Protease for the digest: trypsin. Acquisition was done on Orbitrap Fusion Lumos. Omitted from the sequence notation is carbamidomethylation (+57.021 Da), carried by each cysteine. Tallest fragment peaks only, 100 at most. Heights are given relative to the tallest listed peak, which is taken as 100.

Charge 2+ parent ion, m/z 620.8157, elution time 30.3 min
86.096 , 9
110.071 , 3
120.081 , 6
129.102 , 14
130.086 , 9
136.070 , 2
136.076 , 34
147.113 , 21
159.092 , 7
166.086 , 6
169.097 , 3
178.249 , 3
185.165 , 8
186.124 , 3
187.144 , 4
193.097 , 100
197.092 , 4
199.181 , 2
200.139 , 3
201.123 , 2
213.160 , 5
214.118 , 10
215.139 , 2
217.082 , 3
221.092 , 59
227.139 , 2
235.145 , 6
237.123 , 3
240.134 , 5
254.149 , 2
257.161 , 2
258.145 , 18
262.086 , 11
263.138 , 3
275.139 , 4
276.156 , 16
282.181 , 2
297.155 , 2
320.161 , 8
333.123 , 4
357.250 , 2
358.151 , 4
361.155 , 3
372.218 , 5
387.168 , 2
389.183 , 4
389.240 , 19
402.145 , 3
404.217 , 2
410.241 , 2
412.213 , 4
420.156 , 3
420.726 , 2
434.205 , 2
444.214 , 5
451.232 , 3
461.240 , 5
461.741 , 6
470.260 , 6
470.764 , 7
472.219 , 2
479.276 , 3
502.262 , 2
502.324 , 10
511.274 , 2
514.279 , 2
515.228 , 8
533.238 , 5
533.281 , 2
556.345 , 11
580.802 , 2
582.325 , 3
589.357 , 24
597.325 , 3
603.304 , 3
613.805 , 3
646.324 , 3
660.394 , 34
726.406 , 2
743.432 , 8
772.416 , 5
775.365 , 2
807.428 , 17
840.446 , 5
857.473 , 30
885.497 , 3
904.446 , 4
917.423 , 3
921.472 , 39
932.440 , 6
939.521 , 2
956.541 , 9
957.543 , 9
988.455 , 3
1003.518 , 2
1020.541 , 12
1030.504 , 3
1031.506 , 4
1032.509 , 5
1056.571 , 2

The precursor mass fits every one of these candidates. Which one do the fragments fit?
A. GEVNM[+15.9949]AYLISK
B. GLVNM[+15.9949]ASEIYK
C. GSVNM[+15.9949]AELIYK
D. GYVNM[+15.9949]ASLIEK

D (GYVNM[+15.9949]ASLIEK). For the b and y ions, the match counts are 1 for A, 1 for B, 1 for C and 14 for D.

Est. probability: 0.99
Peaks accounted for: 86.096 (imm. L/I) | 129.102 (y1-18) | 130.086 (y1-17) | 136.076 (imm. Y) | 147.113 (y1) | 186.124 (internal-VN-28) | 193.097 (a2) | 201.123 (internal-SL) | 214.118 (internal-VN) | 221.092 (b2) | 235.145 (internal-YV-28) | 258.145 (y2-18) | 262.086 (internal-NM[+15.9949]) | 263.138 (internal-YV) | 276.156 (y2) | 320.161 (b3) | 333.123 (internal-NM[+15.9949]A) | 361.155 (internal-VNM[+15.9949]) | 372.218 (y7-64^2+) | 389.240 (y3) | 404.217 (y7^2+) | 420.156 (internal-NM[+15.9949]AS) | 434.205 (b4) | 461.240 (y8^2+) | 502.262 (y9-17^2+) | 502.324 (y4) | 589.357 (y5) | 660.394 (y6) | 743.432 (y7-64) | 807.428 (y7) | 857.473 (y8-64) | 904.446 (y8-17) | 921.472 (y8) | 956.541 (y9-64) | 957.543 (y9-64 iso1) | 1003.518 (y9-17) | 1020.541 (y9)